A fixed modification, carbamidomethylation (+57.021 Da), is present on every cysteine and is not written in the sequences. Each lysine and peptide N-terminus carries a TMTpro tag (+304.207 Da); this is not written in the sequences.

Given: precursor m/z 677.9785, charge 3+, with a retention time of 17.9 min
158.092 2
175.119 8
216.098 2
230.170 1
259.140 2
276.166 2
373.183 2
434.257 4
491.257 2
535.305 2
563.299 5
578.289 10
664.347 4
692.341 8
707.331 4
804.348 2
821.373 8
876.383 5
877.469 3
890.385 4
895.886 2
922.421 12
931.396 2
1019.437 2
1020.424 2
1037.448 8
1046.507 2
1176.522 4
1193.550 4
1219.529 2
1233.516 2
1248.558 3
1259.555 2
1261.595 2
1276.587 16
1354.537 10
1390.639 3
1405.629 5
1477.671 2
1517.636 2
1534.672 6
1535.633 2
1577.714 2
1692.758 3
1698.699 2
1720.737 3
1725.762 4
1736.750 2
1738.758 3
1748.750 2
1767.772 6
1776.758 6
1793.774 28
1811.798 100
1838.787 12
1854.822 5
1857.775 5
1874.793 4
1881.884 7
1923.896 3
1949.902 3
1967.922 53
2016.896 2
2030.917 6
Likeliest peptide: EEEM[Oxidation]RDTNESTNTR
How sure: near certain, 99%
Other possibilities: nothing close
Calculated mass: 2030.9136 Da | Matched intensity: 32% | Cleavages seen: 12 of 13 | Protein: Transmembrane emp24 domain-containing protein 10 (Tmed10, Q9D1D4)
Assigned peaks:
  158.09 y1-NH3+
  175.12 y1+
  259.14 y2-NH3+
  276.17 y2+
  373.18 y3-NH3+
  434.26 b1+
  491.26 y4+
  535.31 a2+
  563.30 b2+
  578.29 y5+
  664.35 a3+
  692.34 b3+
  707.33 y6+
  804.35 y7-NH3+
  821.37 y7+
  922.42 y8+
  1019.44 y9-H2O+
  1020.42 y9-NH3+
  1037.45 y9+
  1046.51 b6-CH4SO+
  1176.52 y10-NH3+
  1193.55 y10+
  1261.60 b8-CH4SO+
  1276.59 y11-CH4SO+
  1390.64 b9-CH4SO+
  1405.63 y12-CH4SO+
  1477.67 b10-CH4SO+
  1534.67 y13-CH4SO+
  1692.76 b12-CH4SO+
  1738.76 b12-H2O+

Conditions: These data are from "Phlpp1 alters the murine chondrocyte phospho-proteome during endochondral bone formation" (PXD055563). The biological material was derived from Mus musculus. The sample: material: chondrocytes; extract: total protein (unenriched); fraction: 09. Digestion of the proteins employed trypsin. Data were collected on Orbitrap Fusion Lumos.